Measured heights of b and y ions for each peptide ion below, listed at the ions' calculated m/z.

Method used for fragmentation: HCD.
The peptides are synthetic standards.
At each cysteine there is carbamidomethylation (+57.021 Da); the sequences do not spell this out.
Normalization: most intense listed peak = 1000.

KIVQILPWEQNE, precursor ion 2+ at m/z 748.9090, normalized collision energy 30
ion at 1235.715, 140 [b10]
ion at 1107.656, 230 [b9]
ion at 978.614, 250 [b8]
ion at 915.421, 150 [y7]
ion at 802.337, 710 [y6]
ion at 792.534, 50 [b7]
ion at 705.284, 40 [y5]
ion at 695.481, 1000 [b6]
ion at 582.397, 500 [b5]
ion at 519.205, 60 [y4]
ion at 469.313, 110 [b4]
ion at 396.771, 50 [b7^2+]
ion at 390.162, 150 [y3]
ion at 262.103, 490 [y2]
ion at 242.186, 60 [b2]
ion at 148.060, 140 [y1]

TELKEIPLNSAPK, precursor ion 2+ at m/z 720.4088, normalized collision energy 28
ion at 1209.720, 70 [y11]
ion at 1196.652, 150 [b11]
ion at 1096.636, 210 [y10]
ion at 968.541, 660 [y9]
ion at 924.540, 30 [b8]
ion at 839.499, 330 [y8]
ion at 811.456, 10 [b7]
ion at 726.414, 1000 [y7]
ion at 714.403, 380 [b6]
ion at 669.885, 30 [y12^2+]
ion at 605.364, 550 [y11^2+]
ion at 601.319, 320 [b5]
ion at 563.311, 10 [b10^2+]
ion at 548.822, 250 [y10^2+]
ion at 519.795, 10 [b9^2+]
ion at 516.278, 50 [y5]
ion at 472.277, 90 [b4]
ion at 402.235, 50 [y4]
ion at 344.182, 170 [b3]
ion at 315.203, 40 [y3]
ion at 244.166, 530 [y2]
ion at 231.098, 420 [b2]
ion at 147.113, 30 [y1]

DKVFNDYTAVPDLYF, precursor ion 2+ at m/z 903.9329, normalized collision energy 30
ion at 1478.716, 170 [b13]
ion at 1365.632, 190 [b12]
ion at 1153.552, 1000 [b10]
ion at 1054.484, 390 [b9]
ion at 983.447, 90 [b8]
ion at 882.399, 70 [b7]
ion at 753.382, 110 [y6]
ion at 719.336, 120 [b6]
ion at 654.313, 920 [y5]
ion at 343.198, 140 [b3]
ion at 329.150, 610 [y2]
ion at 166.086, 130 [y1]

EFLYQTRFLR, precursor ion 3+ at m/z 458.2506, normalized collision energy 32
ion at 622.351, 50 [y9^2+]
ion at 548.817, 570 [y8^2+]
ion at 492.275, 1000 [y7^2+]
ion at 435.271, 20 [y3]
ion at 410.743, 280 [y6^2+]
ion at 346.714, 80 [y5^2+]
ion at 296.190, 10 [y4^2+]
ion at 277.118, 20 [b2]
ion at 175.119, 80 [y1]

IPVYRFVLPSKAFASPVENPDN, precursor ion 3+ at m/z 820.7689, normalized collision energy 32
ion at 1676.952, 40 [b15]
ion at 1589.920, 40 [b14]
ion at 1518.883, 30 [b13]
ion at 1371.815, 30 [b12]
ion at 1300.778, 60 [b11]
ion at 1172.683, 100 [b10]
ion at 1058.583, 460 [b19^2+]
ion at 1001.562, 190 [b18^2+]
ion at 988.598, 1000 [b8]
ion at 937.040, 160 [b17^2+]
ion at 887.506, 60 [b16^2+]
ion at 875.514, 530 [b7]
ion at 838.980, 140 [b15^2+]
ion at 795.464, 40 [b14^2+]
ion at 776.445, 40 [b6]
ion at 759.945, 60 [b13^2+]
ion at 686.411, 130 [b12^2+]
ion at 650.892, 20 [b11^2+]
ion at 629.377, 70 [b5]
ion at 543.329, 20 [b9^2+]
ion at 494.803, 30 [b8^2+]
ion at 438.261, 90 [b7^2+]
ion at 345.140, 120 [y3]
ion at 310.213, 30 [b3]
ion at 248.088, 20 [y2]
ion at 211.144, 90 [b2]
ion at 133.061, 60 [y1]

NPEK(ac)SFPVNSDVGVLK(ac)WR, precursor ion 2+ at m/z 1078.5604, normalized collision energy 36
ion at 1815.975, 40 [y15]
ion at 1645.870, 200 [y14]
ion at 1558.838, 160 [y13]
ion at 1411.769, 1000 [y12]
ion at 1314.716, 70 [y11]
ion at 1215.648, 170 [y10]
ion at 1101.605, 150 [y9]
ion at 1014.573, 50 [y8]
ion at 899.546, 460 [y7]
ion at 800.478, 170 [y6]
ion at 743.456, 20 [y5]
ion at 644.388, 100 [y4]
ion at 598.283, 20 [b5]
ion at 531.304, 100 [y3]
ion at 511.251, 90 [b4]
ion at 361.198, 90 [y2]
ion at 341.146, 150 [b3]
ion at 212.103, 190 [b2]
ion at 175.119, 100 [y1]

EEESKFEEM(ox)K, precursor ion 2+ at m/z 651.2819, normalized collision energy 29
ion at 1172.514, 40 [y9]
ion at 1155.451, 130 [b9]
ion at 1043.471, 550 [y8]
ion at 1008.416, 370 [b8]
ion at 914.429, 700 [y7]
ion at 879.373, 220 [b7]
ion at 827.397, 380 [y6]
ion at 750.330, 260 [b6]
ion at 699.302, 1000 [y5]
ion at 603.262, 170 [b5]
ion at 586.761, 490 [y9^2+]
ion at 552.233, 380 [y4]
ion at 522.239, 590 [y8^2+]
ion at 475.167, 70 [b4]
ion at 457.718, 360 [y7^2+]
ion at 423.191, 270 [y3]
ion at 414.202, 60 [y6^2+]
ion at 388.135, 230 [b3]
ion at 294.148, 850 [y2]
ion at 259.092, 770 [b2]
ion at 147.113, 500 [y1]

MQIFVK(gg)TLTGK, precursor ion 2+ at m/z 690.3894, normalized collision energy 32
ion at 1248.731, 30 [y10]
ion at 1120.672, 510 [y9]
ion at 1007.588, 700 [y8]
ion at 860.520, 330 [y7]
ion at 761.452, 310 [y6]
ion at 619.327, 20 [b5]
ion at 560.840, 40 [y9^2+]
ion at 519.314, 200 [y5]
ion at 504.298, 40 [y8^2+]
ion at 430.764, 30 [y7^2+]
ion at 418.266, 70 [y4]
ion at 373.190, 230 [b3]
ion at 305.182, 110 [y3]
ion at 260.106, 1000 [b2]
ion at 204.134, 100 [y2]
ion at 147.113, 30 [y1]

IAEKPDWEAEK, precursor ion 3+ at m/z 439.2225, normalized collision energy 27
ion at 1002.489, 70 [y8]
ion at 874.394, 1000 [y7]
ion at 777.341, 40 [y6]
ion at 662.314, 130 [y5]
ion at 654.346, 10 [b6]
ion at 601.788, 920 [y10^2+]
ion at 566.269, 100 [y9^2+]
ion at 501.748, 300 [y8^2+]
ion at 476.235, 50 [y4]
ion at 437.701, 70 [y7^2+]
ion at 347.193, 80 [y3]
ion at 276.155, 30 [y2]
ion at 185.128, 100 [b2]
ion at 147.113, 100 [y1]

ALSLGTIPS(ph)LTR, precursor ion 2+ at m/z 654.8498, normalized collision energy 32
ion at 1124.571, 300 [y10]
ion at 1037.539, 180 [y9]
ion at 924.455, 1000 [y8]
ion at 867.434, 340 [y7]
ion at 766.386, 240 [y6]
ion at 653.302, 840 [y5]
ion at 543.314, 120 [b6]
ion at 442.266, 70 [b5]
ion at 389.251, 130 [y3]
ion at 385.245, 60 [b4]
ion at 276.167, 100 [y2]
ion at 272.160, 1000 [b3]
ion at 185.128, 920 [b2]
ion at 175.119, 370 [y1]

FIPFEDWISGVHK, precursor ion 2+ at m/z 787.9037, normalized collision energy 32
ion at 1314.648, 580 [y11]
ion at 1217.595, 380 [y10]
ion at 1070.526, 620 [y9]
ion at 941.484, 350 [y8]
ion at 826.457, 320 [y7]
ion at 657.828, 1000 [y11^2+]
ion at 640.378, 290 [y6]
ion at 609.301, 120 [y10^2+]
ion at 527.294, 510 [y5]
ion at 440.262, 120 [y4]
ion at 383.240, 80 [y3]
ion at 284.172, 380 [y2]
ion at 261.160, 180 [b2]
ion at 147.113, 100 [y1]

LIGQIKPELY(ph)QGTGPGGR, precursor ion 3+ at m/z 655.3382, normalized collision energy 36
ion at 1439.668, 60 [y13]
ion at 1311.573, 1000 [y12]
ion at 1235.644, 20 [b10]
ion at 1085.478, 140 [y10]
ion at 992.614, 50 [b9]
ion at 972.393, 150 [y9]
ion at 925.962, 20 [y17^2+]
ion at 879.530, 40 [b8]
ion at 869.420, 160 [y16^2+]
ion at 776.880, 20 [y14^2+]
ion at 729.364, 230 [y8]
ion at 720.338, 210 [y13^2+]
ion at 656.290, 240 [y12^2+]
ion at 601.305, 570 [y7]
ion at 544.284, 170 [y6]
ion at 525.340, 30 [b5]
ion at 443.236, 370 [y5]
ion at 412.255, 120 [b4]
ion at 386.215, 230 [y4]
ion at 289.162, 40 [y3]
ion at 284.197, 40 [b3]
ion at 232.140, 40 [y2]
ion at 227.175, 310 [b2]
ion at 193.611, 40 [y4^2+]
ion at 175.119, 70 [y1]